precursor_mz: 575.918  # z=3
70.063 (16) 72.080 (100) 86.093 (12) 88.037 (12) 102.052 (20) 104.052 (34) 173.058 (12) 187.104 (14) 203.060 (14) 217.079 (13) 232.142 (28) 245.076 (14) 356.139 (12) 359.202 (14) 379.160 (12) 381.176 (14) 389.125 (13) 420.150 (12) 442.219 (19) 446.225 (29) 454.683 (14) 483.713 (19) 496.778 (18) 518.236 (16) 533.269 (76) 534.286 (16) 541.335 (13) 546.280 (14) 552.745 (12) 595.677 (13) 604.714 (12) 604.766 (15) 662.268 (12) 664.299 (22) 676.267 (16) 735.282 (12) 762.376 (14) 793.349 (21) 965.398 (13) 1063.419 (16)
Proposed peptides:
  VSEAMSGVGDEMSDVGR - 90%
Modifications: none; Monoisotopic mass: 1724.7345 Da; Explained intensity: 47%; Protein: Phage-shock protein (pspA, I3R7X6); Protein positions: 152-168; Neutral mass: 1724.732 Da; Order taken from the database: V1-S2, E3-M5, S6-V8, G9-D10, S13-V15, G16-R17
Peaks accounted for:
immonium V	72.080
immonium M	104.052
b2	187.104
y2	232.142
DE internal	245.076
b5	518.236
y5	533.269
y11-NH3^2	552.745
y12^2	604.766
y6	664.299
y7	793.349
y9	965.398

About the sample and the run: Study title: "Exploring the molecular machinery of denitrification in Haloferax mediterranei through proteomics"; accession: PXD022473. This one is from Haloferax mediterranei ATCC 33500. Conditions of this sample: strain: R-4 (ATCC 33500); material: membrane fraction (detergent micelles); genotype: wild type; treatment: anaerobic with 50 mM nitrate (denitrifying); time: 6 days anaerobic incubation; medium: 20% salt water with 0.5% yeast extract; extract: Triton X-100 solubilised membrane proteins; method: reversed-phase peptide LC, positive ESI QTOF, Auto MS/MS. Proteins were cut into peptides with trypsin. Precursors were fragmented using CID.